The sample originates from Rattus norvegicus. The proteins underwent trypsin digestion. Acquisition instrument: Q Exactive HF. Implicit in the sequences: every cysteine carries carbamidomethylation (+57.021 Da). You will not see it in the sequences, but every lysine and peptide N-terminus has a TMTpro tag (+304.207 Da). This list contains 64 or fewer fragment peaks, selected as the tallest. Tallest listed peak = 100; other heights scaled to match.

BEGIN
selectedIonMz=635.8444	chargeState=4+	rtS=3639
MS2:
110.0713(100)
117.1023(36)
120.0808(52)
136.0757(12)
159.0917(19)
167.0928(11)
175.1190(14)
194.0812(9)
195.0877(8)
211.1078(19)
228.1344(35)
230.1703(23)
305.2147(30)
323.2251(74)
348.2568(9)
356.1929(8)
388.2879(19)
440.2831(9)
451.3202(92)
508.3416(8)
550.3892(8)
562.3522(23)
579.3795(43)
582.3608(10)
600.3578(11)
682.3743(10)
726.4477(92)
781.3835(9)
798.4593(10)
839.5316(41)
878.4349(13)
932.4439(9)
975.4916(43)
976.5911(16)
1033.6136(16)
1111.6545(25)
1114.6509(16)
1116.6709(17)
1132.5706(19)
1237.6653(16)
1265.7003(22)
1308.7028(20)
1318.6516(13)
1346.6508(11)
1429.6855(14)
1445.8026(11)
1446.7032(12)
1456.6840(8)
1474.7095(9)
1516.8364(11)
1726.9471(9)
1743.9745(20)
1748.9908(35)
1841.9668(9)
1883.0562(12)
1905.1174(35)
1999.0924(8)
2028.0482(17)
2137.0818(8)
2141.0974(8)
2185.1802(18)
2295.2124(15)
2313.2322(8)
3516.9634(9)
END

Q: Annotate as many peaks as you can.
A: 451.3202 = y1, 579.3795 = y2, 726.4477 = y3, 839.5316 = y4, 976.5911 = y5, 1033.6136 = y6, 1265.7003 = y8, 2137.0818 = y15, 562.3522 = y2-NH3, 110.0713 = immonium H, 120.0808 = immonium F, 159.0917 = immonium W, 305.2147 = cleaved tag

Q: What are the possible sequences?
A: VQQWDSQVTMGHLFQK
Conf.: secure, 99%

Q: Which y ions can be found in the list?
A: y1, y2, y3, y4, y5, y6, y8 and y15.

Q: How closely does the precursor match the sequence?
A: The m/z should be 635.8448 in theory, so the error is -0.7 ppm.

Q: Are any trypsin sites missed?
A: None.